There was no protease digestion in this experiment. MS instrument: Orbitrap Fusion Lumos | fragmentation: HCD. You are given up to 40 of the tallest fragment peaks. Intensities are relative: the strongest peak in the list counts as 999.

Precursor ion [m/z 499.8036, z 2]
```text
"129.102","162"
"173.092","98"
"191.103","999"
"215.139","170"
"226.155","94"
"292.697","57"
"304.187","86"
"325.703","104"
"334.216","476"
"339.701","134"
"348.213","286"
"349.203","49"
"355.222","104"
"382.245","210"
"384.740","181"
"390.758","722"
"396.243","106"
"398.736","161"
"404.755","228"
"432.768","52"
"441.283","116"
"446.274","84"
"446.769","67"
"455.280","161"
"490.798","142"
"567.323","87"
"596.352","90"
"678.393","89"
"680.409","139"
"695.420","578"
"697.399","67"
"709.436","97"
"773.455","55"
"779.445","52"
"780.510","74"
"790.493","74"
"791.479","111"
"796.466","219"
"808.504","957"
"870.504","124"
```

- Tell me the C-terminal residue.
  A, alanine.

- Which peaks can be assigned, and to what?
    191.10 y2
  304.19 y3
  773.46 y7
  870.50 y8
  226.16 b2
  596.35 b5
  695.42 b6
  348.21 b6^2
  808.50 b7
  404.76 b7^2
  455.28 b8^2
  173.09 y2-H2O
  678.39 b6-NH3
  339.70 b6-NH3^2
  790.49 b7-H2O
  791.48 b7-NH3
  396.24 b7-NH3^2
  446.27 b8-H2O^2
  446.77 b8-NH3^2
  780.51 a7
  490.80 prec-H2O^2
  215.14 internal IT
  567.32 internal PKNQV
  680.41 internal PKNQVI

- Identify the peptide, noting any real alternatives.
  KPKNQVITA
Est. probability: 95%

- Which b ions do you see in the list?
  b2, b5, b6, b7 and b8.

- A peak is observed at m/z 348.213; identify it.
  That's b6^2 at m/z 348.213, in other words the first 6 residues (KPKNQV), charge 2+.